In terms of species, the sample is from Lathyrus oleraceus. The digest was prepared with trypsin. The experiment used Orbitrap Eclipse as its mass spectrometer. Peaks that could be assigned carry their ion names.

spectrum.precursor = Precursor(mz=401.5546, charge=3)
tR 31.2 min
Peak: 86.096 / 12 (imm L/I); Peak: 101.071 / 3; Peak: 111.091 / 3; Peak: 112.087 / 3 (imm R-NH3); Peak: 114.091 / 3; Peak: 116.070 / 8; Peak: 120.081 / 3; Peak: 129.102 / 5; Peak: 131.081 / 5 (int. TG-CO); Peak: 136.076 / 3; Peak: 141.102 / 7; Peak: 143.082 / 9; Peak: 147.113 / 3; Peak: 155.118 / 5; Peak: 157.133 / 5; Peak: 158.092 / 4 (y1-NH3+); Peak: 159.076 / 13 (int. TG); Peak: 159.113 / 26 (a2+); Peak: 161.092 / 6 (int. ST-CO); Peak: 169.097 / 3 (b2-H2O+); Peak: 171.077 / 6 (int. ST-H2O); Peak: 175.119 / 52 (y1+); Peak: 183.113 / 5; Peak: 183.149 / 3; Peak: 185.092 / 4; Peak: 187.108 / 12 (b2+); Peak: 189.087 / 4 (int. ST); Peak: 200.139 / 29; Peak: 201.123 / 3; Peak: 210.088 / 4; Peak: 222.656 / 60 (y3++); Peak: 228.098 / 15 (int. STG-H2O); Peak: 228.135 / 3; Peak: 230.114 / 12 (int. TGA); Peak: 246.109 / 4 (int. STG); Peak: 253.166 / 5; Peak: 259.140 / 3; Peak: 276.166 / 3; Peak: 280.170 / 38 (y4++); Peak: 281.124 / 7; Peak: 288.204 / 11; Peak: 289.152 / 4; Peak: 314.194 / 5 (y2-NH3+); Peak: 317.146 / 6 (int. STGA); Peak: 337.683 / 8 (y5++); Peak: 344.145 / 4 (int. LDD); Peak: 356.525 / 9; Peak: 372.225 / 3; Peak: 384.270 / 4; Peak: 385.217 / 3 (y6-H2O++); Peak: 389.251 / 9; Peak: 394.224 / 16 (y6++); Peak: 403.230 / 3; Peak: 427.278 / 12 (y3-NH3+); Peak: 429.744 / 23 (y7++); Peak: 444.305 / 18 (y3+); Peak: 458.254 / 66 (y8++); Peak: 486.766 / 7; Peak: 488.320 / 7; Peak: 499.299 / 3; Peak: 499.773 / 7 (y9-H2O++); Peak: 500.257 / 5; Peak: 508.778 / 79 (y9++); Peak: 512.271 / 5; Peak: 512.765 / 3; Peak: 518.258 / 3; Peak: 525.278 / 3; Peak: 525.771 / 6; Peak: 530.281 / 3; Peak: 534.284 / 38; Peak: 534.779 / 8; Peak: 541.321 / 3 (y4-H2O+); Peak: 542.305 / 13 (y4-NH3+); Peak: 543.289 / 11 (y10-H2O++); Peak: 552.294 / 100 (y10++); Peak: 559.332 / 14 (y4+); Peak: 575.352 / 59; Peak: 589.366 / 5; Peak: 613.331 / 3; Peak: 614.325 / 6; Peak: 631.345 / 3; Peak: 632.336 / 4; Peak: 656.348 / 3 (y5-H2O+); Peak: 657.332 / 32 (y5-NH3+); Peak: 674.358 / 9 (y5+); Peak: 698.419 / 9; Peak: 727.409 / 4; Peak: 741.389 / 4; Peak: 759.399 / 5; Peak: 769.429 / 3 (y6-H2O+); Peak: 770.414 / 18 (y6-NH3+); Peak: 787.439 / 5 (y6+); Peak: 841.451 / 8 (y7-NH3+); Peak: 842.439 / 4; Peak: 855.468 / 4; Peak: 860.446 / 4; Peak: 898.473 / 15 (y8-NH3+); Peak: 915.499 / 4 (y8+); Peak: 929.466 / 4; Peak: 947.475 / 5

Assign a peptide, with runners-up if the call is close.
VSTGALDDIRR, 99%

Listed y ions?
y1, y3, y4, y5, y6, y7, y8, y9 and y10.